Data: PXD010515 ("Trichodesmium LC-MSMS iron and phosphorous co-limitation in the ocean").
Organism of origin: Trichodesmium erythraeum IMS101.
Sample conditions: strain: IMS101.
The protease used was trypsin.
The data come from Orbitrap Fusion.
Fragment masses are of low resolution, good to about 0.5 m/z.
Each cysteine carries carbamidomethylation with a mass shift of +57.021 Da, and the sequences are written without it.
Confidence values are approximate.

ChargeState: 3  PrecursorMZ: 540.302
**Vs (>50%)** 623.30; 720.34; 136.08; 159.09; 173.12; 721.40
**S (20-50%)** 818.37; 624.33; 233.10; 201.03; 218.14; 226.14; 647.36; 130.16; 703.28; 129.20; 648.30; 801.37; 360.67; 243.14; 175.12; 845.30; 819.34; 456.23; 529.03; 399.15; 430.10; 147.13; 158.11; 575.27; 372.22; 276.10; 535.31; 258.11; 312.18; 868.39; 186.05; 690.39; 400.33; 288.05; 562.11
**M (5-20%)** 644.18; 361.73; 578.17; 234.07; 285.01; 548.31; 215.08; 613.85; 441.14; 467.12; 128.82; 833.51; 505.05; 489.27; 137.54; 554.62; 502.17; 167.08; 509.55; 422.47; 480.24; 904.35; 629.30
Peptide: SLGQITADIPPITHR
Chance of being right: 0.99
Mods: none; Molecular formula: C71H119N21O22; Calculated monoisotopic mass: 1617.8839 Da; Source protein: Nucleotidyl transferase (Tery_3188, Q10ZL2); Taxon: Trichodesmium erythraeum
Peak assignments:
* 173.12 = a2
* 175.12 = y1
* 201.03 = b2
* 258.11 = b3
* 312.18 = y2
* 623.30 = y5
* 624.33 = y5 13C
* 720.34 = y6
* 721.40 = y6 13C
* 833.51 = y7